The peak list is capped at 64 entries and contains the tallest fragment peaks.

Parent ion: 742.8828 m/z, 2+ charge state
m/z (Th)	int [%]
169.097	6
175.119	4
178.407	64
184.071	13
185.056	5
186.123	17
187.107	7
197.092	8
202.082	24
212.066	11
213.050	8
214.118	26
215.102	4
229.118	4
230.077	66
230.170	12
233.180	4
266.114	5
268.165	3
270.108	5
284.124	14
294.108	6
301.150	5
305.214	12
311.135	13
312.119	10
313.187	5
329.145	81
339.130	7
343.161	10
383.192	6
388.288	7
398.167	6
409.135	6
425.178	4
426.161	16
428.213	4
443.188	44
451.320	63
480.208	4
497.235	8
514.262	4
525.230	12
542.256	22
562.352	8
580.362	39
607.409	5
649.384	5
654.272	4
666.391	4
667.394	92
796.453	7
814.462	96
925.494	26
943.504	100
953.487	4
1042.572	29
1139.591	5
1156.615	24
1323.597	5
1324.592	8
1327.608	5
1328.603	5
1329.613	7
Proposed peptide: NDVNVEFSEK[TMTpro] (99%)
Elemental formula: C58[13C]7H102N14[15N]2O23
Error: +2.1 ppm
Intensity explained: 79%
Bonds covered: 8 of 9
Protein match: Protein SGT1 homolog (SUGT1, Q9Y2Z0)
Organism: Homo sapiens
Precursor neutral mass: 1483.751 Da
Explained peaks: y5+ (943.504) | y4+ (814.462) | y3+ (667.394) | b3+ (329.145) | b2+ (230.077) | y1+ (451.320) | b4+ (443.188) | y2+ (580.362) | y6+ (1042.572) | y5-H2O+ (925.494) | internal VN (214.118) | a2+ (202.082) | y7+ (1156.615) | b5+ (542.256) | internal VN-CO (186.123) | b4-NH3+ (426.161) | b3-H2O+ (311.135) | whole tag (305.214) | b5-NH3+ (525.230) | b2-H2O+ (212.066) | internal NVE (343.161) | b3-NH3+ (312.119) | b2-NH3+ (213.050) | y2-H2O+ (562.352) | y4-H2O+ (796.453) | internal DV-CO (187.107) | internal VNV (313.187) | a3+ (301.150) | y3-H2O+ (649.384) | y7-NH3+ (1139.591) | b4-H2O+ (425.178) | internal VE (229.118) | b6-NH3+ (654.272) | a5+ (514.262) | internal DVNV (428.213) | internal DV (215.102)

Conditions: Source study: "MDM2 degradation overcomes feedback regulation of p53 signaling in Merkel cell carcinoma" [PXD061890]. The sample comes from Homo sapiens. The digesting enzyme was trypsin. Fragmentation was carried out by HCD, with Orbitrap Fusion Lumos as the instrument.